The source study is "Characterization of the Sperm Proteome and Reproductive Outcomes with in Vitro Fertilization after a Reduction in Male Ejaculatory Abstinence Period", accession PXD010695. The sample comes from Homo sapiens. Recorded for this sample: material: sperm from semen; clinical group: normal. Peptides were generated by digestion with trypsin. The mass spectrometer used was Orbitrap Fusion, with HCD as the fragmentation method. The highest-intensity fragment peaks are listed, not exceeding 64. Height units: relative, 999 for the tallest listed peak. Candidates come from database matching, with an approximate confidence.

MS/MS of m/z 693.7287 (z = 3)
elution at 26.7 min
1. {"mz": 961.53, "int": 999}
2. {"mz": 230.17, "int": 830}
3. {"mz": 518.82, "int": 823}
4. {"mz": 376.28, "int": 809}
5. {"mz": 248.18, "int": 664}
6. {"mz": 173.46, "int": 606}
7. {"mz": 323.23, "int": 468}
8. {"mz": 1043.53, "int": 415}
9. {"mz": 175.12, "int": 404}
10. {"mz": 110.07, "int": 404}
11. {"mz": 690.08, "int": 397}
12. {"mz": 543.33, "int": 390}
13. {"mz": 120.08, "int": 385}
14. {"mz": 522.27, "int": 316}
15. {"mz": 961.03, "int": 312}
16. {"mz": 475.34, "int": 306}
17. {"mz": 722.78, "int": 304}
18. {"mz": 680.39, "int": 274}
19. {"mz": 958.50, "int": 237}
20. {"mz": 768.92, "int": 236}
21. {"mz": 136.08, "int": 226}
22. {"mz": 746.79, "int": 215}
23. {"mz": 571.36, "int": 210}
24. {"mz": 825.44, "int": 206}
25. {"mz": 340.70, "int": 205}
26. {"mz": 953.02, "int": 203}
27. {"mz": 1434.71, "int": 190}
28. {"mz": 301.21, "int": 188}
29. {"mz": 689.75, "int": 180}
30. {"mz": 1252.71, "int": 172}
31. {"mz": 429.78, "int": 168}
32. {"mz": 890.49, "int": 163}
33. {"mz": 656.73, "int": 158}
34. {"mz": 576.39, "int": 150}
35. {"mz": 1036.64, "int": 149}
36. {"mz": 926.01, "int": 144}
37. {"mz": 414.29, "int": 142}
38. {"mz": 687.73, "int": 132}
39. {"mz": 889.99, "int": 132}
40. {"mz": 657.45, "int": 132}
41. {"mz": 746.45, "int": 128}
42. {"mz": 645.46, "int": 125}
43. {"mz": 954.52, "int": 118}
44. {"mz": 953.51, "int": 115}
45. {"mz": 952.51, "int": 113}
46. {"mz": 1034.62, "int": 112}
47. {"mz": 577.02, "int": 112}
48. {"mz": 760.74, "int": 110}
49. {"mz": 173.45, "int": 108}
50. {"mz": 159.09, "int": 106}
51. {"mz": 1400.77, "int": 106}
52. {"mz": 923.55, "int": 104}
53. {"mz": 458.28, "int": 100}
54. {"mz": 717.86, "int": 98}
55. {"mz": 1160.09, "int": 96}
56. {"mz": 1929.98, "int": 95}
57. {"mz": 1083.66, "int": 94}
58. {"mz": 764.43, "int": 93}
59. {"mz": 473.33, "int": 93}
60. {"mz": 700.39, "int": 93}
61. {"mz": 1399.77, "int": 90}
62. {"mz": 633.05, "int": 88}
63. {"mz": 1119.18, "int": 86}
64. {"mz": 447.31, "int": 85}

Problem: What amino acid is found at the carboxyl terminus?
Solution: Arginine, R.

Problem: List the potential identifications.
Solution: [TMT6plex]-ALEHFTDLYDIK[TMT6plex]R (99%)

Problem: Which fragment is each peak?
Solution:
175.12  y1+
645.46  y3+
323.23  y3++
923.55  y5+
1036.64  y6+
518.82  y6++
1252.71  y8+
1399.77  y9+
700.39  y9++
768.92  y10++
889.99  y12++
301.21  b1+
414.29  b2+
543.33  b3+
680.39  b4+
340.70  b4++
1043.53  b7+
522.27  b7++
1434.71  b10+
717.86  b10++
953.02  b12++
687.73  precursor-H2O+++
110.07  Imm-H
120.08  Imm-F
136.08  Imm-Y
230.17  intact tag
890.49  y12++ isotope
1400.77  y9+ isotope

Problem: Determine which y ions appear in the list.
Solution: y1, y3, y5, y6, y8, y9, y10 and y12.

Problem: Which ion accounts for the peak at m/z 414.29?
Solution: The m/z 414.29 peak is b2+, meaning the first 2 residues (AL), charge 1+.